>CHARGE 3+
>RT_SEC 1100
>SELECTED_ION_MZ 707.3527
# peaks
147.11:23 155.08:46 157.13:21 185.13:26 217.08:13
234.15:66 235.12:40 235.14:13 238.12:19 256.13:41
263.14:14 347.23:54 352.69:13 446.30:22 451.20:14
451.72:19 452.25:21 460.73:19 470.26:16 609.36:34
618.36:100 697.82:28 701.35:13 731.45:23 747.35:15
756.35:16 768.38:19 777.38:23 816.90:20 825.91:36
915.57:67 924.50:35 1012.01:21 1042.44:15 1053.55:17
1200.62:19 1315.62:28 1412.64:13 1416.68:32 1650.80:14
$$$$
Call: PGTITPHTDFESEVYVLSK
Confidence: 0.99
Modified residues: none | Theoretical neutral mass: 2119.0474 Da | Intensity explained: 74% | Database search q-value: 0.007 | Precursor neutral mass: 2119.036 Da
Interpreted peaks: 147.11 is y1, 155.08 is b2, 217.08 is internal-TD, 234.15 is y2, 235.12 is internal-PH, 235.14 is internal-VY-CO, 238.12 is b3-H2O, 256.13 is b3, 263.14 is internal-VY, 347.23 is y3, 352.69 is b7 2+, 446.30 is y4, 451.20 is internal-PHTD, 451.72 is b9-H2O 2+, 452.25 is b5-H2O, 460.73 is b9 2+, 470.26 is b5, 609.36 is y5, 697.82 is b13-H2O 2+, 701.35 is precursor-H2O 3+, 747.35 is b14-H2O 2+, 756.35 is b14 2+, 768.38 is y13-H2O 2+, 777.38 is y13 2+, 816.90 is y14-H2O 2+, 825.91 is y14 2+, 924.50 is y8, 1012.01 is y18 2+, 1053.55 is y9, 1200.62 is y10, 1412.64 is b13, 1416.68 is y12, 1650.80 is y14

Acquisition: Culture supernatant (DMEM, 39 °C, 5 h) centrifuged, filtered, concentrated, SEC-purified into EVs and EV-depleted ESP; EV surface shaved with trypsin (gel-free); EVs/ESP run on 1D SDS-PAGE, gel slices in-gel digested; nanoLC-MS/MS on Q Exactive HF. Experimental condition: organism: Anoplocephala perfoliata; material: excretory-secretory products (culture supernatant of adult worms); medium: supplemented DMEM; time: 5 h in vitro maintenance. Protease used: trypsin. Measured on Q Exactive HF.